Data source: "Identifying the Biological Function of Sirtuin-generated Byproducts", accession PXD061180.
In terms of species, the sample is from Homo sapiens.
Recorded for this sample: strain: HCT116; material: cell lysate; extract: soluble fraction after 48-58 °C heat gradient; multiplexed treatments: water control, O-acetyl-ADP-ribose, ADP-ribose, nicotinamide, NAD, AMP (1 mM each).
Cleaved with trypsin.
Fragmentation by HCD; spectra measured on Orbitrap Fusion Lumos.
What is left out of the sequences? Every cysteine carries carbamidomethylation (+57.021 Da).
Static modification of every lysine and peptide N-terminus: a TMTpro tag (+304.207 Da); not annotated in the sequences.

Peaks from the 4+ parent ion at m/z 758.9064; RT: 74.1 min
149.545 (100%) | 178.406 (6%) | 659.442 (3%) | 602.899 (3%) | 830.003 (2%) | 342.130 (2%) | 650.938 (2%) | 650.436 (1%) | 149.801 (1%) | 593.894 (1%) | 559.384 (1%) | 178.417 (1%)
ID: KPALVSIPEDVVQAEAGGM[Oxidation]HTVC, probability 60% or none of these, probability 40%
Neutral mass: 3031.596 Da
Peaks accounted for:
  559.384 b5++
  602.899 b6++
  659.442 b7++
  830.003 b10++
  593.894 b6-H2O++
  650.436 b7-H2O++
  650.938 b7-NH3++